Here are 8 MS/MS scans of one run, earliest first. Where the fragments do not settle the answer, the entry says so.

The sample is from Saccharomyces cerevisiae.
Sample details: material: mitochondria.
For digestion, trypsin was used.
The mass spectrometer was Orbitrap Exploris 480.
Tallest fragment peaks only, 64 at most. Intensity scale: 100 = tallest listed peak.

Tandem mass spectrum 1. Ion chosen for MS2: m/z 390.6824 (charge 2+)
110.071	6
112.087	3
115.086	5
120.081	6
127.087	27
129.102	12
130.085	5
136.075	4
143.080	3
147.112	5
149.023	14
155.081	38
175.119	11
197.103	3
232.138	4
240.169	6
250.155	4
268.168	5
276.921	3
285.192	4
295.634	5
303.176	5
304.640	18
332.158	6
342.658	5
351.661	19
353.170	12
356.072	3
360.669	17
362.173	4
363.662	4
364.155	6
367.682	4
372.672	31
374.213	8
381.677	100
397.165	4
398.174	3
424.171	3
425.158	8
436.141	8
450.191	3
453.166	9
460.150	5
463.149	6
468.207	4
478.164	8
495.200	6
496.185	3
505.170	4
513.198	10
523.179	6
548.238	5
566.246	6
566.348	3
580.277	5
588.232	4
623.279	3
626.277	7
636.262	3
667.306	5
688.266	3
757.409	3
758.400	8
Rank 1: GPIDAAGR and an aluminium ion in place of three protons (+23.958 Da), position not fixed by the fragments 0.90
Species: Saccharomyces cerevisiae | Precursor neutral mass: 779.350 Da
Labelled peaks:
175.119	y1
232.138	y2
303.176	y3
374.213	y4
513.198	y5
626.277	y6
362.173	y7^2
155.081	b2
268.168	b3
304.640	y6-H2O^2
353.170	y7-H2O^2
250.155	b3-H2O
588.232	b7-H2O
127.087	a2
240.169	a3
381.677	precursor-H2O^2
115.086	int(AA-CO)
143.080	int(AA)
112.087	immonium R-NH3

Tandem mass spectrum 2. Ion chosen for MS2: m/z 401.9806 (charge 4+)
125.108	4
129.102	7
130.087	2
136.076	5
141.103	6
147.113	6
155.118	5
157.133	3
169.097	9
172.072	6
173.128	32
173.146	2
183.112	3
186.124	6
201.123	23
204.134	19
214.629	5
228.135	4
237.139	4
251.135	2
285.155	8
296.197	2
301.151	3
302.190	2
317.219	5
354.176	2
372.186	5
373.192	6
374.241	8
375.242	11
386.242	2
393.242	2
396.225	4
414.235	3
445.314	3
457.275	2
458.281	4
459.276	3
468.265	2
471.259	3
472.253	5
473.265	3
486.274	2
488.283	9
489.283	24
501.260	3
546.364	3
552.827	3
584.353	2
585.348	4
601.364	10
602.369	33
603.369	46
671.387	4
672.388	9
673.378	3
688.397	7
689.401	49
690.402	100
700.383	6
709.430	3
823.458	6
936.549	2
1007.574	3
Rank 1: GKDLSPAINYTK[+57.0215]LK 0.20; alternatively GKDLSPAINYTKLK[+57.0215] 0.10; alternatively none of these 0.70
Precursor neutral mass: 1603.893 Da
Labelled peaks, taking the likeliest candidate:
147.113	y1
445.314	y3
546.364	y4
709.430	y5
823.458	y6
936.549	y7
1007.574	y8
552.827	y9^2
186.124	b2
301.151	b3
414.235	b4
501.260	b5
251.135	b5^2
129.102	y1-H2O
130.087	y1-NH3
169.097	b2-NH3
396.225	b4-H2O
386.242	a4
136.076	immonium Y

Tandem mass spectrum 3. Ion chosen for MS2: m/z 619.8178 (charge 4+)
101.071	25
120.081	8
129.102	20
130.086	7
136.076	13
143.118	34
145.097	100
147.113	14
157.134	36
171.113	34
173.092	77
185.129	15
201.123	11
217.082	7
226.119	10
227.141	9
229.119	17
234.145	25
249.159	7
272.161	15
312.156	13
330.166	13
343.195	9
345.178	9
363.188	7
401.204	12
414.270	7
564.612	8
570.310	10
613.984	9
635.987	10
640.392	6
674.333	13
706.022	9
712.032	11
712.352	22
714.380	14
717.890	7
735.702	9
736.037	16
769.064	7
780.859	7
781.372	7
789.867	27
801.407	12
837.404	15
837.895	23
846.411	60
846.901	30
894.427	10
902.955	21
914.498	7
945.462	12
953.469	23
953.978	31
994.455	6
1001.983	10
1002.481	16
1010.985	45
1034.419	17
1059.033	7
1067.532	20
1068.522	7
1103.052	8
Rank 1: TAVALDTILNQKRW[+15.9949]NNGSDESK 0.65; alternatively none of these 0.35
Precursor neutral mass: 2475.242 Da
Labelled peaks:
147.113	y1
234.145	y2
363.188	y3
789.867	y13^2
846.411	y14^2
564.612	y14^3
902.955	y15^2
953.469	y16^2
635.987	y16^3
1010.985	y17^2
674.333	y17^3
1067.532	y18^2
712.032	y18^3
1103.052	y19^2
735.702	y19^3
173.092	b2
272.161	b3
343.195	b4
129.102	y1-H2O
130.086	y1-NH3
345.178	y3-H2O
1034.419	y9-H2O
780.859	y13-H2O^2
837.404	y14-H2O^2
837.895	y14-NH3^2
1001.983	y17-H2O^2
1002.481	y17-NH3^2
145.097	a2
143.118	int(AV-CO)
157.134	int(AL-CO)
171.113	int(AV)
185.129	int(AL)
201.123	int(LD-CO)
217.082	int(DT)
229.119	int(LD)
312.156	int(LDT-H2O)
330.166	int(LDT)
401.204	int(ALDT)
101.071	immonium Q
736.037	y19^3 13C
953.978	y16^2 13C

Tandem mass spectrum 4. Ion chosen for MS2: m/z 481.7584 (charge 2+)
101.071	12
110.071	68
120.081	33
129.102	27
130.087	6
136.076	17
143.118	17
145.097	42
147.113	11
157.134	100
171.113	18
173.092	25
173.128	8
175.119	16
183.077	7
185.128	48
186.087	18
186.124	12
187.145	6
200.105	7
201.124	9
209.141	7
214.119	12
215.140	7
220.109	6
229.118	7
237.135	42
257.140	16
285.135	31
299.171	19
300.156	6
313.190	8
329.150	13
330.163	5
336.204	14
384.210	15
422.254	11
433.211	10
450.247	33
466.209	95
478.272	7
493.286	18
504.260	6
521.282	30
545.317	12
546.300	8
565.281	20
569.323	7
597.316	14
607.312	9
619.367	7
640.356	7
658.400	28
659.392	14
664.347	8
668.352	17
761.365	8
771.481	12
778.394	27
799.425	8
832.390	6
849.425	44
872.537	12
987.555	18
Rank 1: IANVVHFY 0.99
Species: Saccharomyces cerevisiae | Precursor neutral mass: 961.502 Da | Specificity: one end was not made by the enzyme
Labelled peaks:
329.150	y2
466.209	y3
565.281	y4
664.347	y5
778.394	y6
849.425	y7
185.128	b2
299.171	b3
761.365	y6-NH3
157.134	a2
186.087	int(AN)
186.124	int(NV-CO)
209.141	int(VH-CO)
214.119	int(NV)
237.135	int(VH)
257.140	int(HF-CO)
285.135	int(HF)
313.190	int(NVV)
336.204	int(VVH)
450.247	int(NVVH)
110.071	immonium H
120.081	immonium F
136.076	immonium Y

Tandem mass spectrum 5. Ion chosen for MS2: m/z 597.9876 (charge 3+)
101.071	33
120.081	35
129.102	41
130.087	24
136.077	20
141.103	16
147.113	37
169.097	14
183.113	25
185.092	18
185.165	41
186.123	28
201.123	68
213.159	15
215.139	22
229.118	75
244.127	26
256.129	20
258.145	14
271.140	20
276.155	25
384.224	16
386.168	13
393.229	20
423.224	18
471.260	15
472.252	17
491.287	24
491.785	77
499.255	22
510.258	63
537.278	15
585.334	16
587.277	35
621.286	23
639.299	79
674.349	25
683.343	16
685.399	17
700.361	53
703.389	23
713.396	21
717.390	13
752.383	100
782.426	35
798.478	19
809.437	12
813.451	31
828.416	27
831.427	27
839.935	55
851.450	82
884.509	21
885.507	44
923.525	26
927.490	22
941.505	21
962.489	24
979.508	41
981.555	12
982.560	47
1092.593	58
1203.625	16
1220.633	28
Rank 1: IDASK[+57.0215]QLQVIESFEK 0.75; alternatively none of these 0.25
Precursor neutral mass: 1790.941 Da
Labelled peaks:
147.113	y1
276.155	y2
423.224	y3
510.258	y4
639.299	y5
752.383	y6
851.450	y7
979.508	y8
1092.593	y9
703.389	y11^2
782.426	y13^2
839.935	y14^2
229.118	b2
700.361	b6
813.451	b7
941.505	b8
471.260	b8^2
129.102	y1-H2O
130.087	y1-NH3
258.145	y2-H2O
621.286	y5-H2O
962.489	y8-NH3
1203.625	y10-NH3
831.427	y14-NH3^2
683.343	b6-NH3
201.123	a2
185.165	int(VI-CO)
213.159	int(VI)
472.252	int(ASK[+57.0215]Q)
101.071	immonium Q
120.081	immonium F

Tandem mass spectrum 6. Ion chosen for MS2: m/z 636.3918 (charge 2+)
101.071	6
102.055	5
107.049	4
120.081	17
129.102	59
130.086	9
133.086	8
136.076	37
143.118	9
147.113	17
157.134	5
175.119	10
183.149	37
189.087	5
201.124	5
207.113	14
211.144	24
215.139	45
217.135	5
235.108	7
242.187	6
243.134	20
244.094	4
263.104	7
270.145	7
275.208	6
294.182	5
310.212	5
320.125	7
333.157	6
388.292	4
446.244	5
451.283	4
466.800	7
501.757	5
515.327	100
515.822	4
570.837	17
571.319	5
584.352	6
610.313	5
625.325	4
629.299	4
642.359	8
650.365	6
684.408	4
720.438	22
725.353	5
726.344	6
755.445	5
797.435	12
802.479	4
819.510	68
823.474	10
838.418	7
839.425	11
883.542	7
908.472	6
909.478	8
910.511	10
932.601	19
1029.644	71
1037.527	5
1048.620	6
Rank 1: IEPIVNFALKK 0.99
Species: Saccharomyces cerevisiae | Precursor neutral mass: 1270.769 Da | Specificity: one end was not made by the enzyme
Labelled peaks:
147.113	y1
275.208	y2
388.292	y3
720.438	y6
819.510	y7
932.601	y8
466.800	y8^2
1029.644	y9
515.327	y9^2
243.134	b2
129.102	y1-H2O
130.086	y1-NH3
802.479	y7-NH3
570.837	y10-H2O^2
215.139	a2
183.149	int(PI-CO)
211.144	int(PI)
242.187	int(LK)
310.212	int(PIV)
333.157	int(NFA)
642.359	int(PIVNFA)
102.055	immonium E
120.081	immonium F

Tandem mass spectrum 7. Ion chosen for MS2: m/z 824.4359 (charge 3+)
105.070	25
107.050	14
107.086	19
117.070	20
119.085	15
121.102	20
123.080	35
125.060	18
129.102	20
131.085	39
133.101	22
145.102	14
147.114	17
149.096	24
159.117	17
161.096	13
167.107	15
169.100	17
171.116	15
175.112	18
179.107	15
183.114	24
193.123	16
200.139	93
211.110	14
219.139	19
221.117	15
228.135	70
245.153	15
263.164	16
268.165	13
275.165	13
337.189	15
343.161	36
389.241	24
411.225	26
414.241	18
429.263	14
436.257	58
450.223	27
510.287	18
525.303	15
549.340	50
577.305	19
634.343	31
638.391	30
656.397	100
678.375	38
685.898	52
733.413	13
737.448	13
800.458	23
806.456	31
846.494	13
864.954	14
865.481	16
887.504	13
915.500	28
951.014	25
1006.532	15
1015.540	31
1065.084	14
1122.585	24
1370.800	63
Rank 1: NLDVEATETGAPK[+57.0215]ELIVAITSDK 0.60; alternatively NLDVEATETGAPKE[+57.0215]LIVAITSDK 0.10; alternatively none of these 0.30
Precursor neutral mass: 2470.286 Da
Labelled peaks, taking the likeliest candidate:
147.114	y1
450.223	y4
634.343	y6
733.413	y7
846.494	y8
1370.800	y12
685.898	y12^2
800.458	y15^2
915.500	y17^2
951.014	y18^2
1015.540	y19^2
1065.084	y20^2
1122.585	y21^2
228.135	b2
343.161	b3
129.102	y1-H2O
1006.532	y19-H2O^2
211.110	b2-NH3
200.139	a2
525.303	int(PK[+57.0215]EL)
638.391	int(PK[+57.0215]ELI)

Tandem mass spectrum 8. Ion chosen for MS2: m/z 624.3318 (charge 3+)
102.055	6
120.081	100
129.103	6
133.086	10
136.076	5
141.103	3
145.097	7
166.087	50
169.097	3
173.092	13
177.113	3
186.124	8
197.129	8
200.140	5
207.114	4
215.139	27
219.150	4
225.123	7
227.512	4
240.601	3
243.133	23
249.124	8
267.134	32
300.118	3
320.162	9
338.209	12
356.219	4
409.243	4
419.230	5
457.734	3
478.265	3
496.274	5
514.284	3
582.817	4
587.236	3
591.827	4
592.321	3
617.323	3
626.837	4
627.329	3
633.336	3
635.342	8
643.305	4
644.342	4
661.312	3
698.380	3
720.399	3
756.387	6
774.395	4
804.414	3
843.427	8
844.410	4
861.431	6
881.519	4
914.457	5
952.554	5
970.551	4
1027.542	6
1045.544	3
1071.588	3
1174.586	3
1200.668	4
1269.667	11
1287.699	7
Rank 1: ELLASLK[+57.0215]SATESFVATF 0.70; alternatively none of these 0.30
Precursor neutral mass: 1869.974 Da
Labelled peaks:
166.087	y1
267.134	y2
243.133	b2
356.219	b3
514.284	b5
970.551	b9
1071.588	b10
1200.668	b11
1287.699	b12
644.342	b12^2
249.124	y2-H2O
320.162	y3-H2O
419.230	y4-H2O
225.123	b2-H2O
338.209	b3-H2O
409.243	b4-H2O
496.274	b5-H2O
881.519	b8-H2O
952.554	b9-H2O
591.827	b11-H2O^2
592.321	b11-NH3^2
1269.667	b12-H2O
635.342	b12-H2O^2
102.055	a1
215.139	a2
145.097	int(AT-CO)
173.092	int(AT)
120.081	immonium F